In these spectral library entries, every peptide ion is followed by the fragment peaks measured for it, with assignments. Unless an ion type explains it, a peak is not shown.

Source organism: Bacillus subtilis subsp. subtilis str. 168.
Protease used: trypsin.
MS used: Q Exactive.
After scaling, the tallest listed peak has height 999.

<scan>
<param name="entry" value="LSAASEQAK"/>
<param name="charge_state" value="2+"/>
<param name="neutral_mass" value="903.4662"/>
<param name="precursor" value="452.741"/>
<mz_array>101.071 115.087 129.102 130.087 131.082 141.066 143.081 147.113 159.076 172.109 173.128 183.113 200.104 201.124 218.149 230.115 254.150 258.107 327.130 328.198 329.184 345.141 346.208 416.176 475.252 562.283 633.318 704.358 773.378 791.392</mz_array>
<intensity_array>51 89 719 205 207 30 89 384 168 41 852 466 41 555 164 113 279 58 74 82 97 118 163 59 93 483 559 999 83 945</intensity_array>
<assignment>"imm Q" "internal AA-CO" "y1-H2O" "y1-NH3" "internal SA-CO" "internal SA-H2O" "internal AA" "y1" "internal SA" "internal QA-CO" "a2" "b2-H2O" "internal QA" "b2" "y2" "internal SAA" "b3-H2O" "internal EQ" "internal SEQ-H2O" "y3-H2O" "y3-NH3" "internal SEQ" "y3" "internal ASEQ" "y4" "y5" "y6" "y7" "y8-H2O" "y8"</assignment>
</scan>
Assignment confidence: very high, 99%